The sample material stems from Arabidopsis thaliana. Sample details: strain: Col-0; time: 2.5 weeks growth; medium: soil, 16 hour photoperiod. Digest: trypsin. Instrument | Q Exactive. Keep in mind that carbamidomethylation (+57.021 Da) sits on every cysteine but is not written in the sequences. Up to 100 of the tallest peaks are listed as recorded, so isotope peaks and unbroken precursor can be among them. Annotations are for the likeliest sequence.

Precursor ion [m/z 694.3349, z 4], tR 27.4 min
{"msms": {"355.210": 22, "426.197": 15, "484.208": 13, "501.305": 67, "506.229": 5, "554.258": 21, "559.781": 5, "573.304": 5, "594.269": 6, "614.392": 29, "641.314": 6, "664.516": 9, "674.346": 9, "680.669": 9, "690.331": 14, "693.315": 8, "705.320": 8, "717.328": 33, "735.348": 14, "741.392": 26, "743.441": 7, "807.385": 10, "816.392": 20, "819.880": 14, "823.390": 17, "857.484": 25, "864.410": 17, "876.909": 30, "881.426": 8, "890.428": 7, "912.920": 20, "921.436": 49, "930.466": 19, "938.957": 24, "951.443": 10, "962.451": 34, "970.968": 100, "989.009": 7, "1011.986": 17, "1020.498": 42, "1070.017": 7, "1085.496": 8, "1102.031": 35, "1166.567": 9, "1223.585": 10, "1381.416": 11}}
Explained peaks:
ion	m/z
b4-H2O	426.197
b5-NH3	484.208
y4	501.305
b6-H2O	554.258
y9++	559.781
y5	614.392
y11++	674.346
y17+++	680.669
b13-H2O++	705.320
b7-H2O	717.328
b7	735.348
y6	743.441
y13++	807.385
b8-H2O	816.392
b15-H2O++	819.880
y7	857.484
y14++	864.410
b16-H2O++	876.909
y15-NH3++	912.920
y15++	921.436
y16-NH3++	962.451
y16++	970.968
y17-NH3++	1011.986
y17++	1020.498
y18++	1102.031
y21++	1223.585
Suggested sequence: QSLDGAYVVNNHETQNM(ox)NELPEKK
Confidence: secure
Calculated mass: 2773.2977 Da | Mass error: +4.6 ppm | Matched intensity: 74% | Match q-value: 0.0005 | Neutral mass: 2773.310 Da